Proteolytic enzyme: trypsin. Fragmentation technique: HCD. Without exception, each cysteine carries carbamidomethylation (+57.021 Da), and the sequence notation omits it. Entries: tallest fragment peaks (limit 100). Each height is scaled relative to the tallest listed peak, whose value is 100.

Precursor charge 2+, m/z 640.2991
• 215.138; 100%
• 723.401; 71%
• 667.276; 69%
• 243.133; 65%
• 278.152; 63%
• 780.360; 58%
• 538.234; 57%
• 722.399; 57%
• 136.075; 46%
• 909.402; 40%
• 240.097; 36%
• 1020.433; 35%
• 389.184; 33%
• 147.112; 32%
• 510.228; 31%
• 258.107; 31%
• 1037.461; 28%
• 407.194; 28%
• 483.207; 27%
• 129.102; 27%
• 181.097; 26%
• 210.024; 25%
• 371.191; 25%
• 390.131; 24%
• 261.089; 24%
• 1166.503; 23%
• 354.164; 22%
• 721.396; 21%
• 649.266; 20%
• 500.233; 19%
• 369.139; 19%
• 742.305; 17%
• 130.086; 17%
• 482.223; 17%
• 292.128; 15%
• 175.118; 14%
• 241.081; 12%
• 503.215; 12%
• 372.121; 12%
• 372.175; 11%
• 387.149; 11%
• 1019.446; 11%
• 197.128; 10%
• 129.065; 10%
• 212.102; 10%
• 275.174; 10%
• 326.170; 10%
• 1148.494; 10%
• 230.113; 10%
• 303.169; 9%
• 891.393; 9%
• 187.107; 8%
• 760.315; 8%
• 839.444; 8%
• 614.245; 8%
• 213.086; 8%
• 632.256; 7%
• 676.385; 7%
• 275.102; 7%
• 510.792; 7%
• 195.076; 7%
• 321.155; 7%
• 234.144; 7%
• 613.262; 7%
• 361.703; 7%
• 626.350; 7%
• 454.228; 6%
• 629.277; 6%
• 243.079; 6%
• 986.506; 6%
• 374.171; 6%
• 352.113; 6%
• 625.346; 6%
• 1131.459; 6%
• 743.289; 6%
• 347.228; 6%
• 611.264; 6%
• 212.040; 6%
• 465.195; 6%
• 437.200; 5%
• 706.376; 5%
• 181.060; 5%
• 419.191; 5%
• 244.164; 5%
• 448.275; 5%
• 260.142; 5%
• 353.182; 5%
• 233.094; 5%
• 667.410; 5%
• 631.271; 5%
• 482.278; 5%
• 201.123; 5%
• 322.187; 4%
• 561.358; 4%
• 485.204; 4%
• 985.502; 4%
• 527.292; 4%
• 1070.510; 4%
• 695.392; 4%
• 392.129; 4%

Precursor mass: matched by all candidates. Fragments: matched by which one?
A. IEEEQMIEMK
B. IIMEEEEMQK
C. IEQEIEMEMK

C; IEQEIEMEMK.

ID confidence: 99%
Fragment annotation:
129.102: y1-H2O
130.086: y1-NH3
147.112: y1
215.138: a2
230.113: int. EQ-CO
233.094: int. EM-CO
240.097: int. EQ-H2O
243.079: int. EM-H2O
243.133: b2
258.107: int. EQ
260.142: y2-H2O
261.089: int. EM
278.152: y2
353.182: b3-H2O
354.164: b3-NH3
369.139: int. EQE-H2O
371.191: b3
372.121: int. EME-H2O
372.175: int. EIE
374.171: int. IEM
387.149: int. EQE
389.184: y3-H2O
390.131: int. EME
392.129: int. MEM
407.194: y3
482.223: b4-H2O
483.207: b4-NH3
500.233: b4
503.215: int. EIEM
510.228: y8-H2O^2+
538.234: y4
649.266: y5-H2O
667.276: y5
780.360: y6
891.393: y7-H2O
909.402: y7
1019.446: y8-H2O
1020.433: y8-NH3
1037.461: y8
1148.494: y9-H2O
1166.503: y9